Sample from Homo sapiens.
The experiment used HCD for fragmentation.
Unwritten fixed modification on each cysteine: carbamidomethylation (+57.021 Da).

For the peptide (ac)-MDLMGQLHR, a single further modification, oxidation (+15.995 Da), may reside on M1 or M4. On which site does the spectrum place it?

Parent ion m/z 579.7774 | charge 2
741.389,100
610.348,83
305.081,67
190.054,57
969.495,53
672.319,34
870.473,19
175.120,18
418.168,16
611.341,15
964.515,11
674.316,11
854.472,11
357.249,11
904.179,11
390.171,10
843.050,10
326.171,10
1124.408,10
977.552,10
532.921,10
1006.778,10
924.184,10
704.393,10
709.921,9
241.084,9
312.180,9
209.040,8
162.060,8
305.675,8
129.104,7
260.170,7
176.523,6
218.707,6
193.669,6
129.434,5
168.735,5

It is M1, and not M4, that fits b1+ at 190.054, b2+ at 305.081 and y6+ at 741.389. The modification is on M1: (ac)-M(ox)DLMGQLHR.

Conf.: 99%
Matched peaks:
162.060  a1+
175.120  y1+
190.054  b1+
241.084  b2-CH4SO+
305.081  b2+
305.675  y5++
312.180  y2+
390.171  a3+
418.168  b3+
610.348  y5+
741.389  y6+
854.472  y7+
969.495  y8+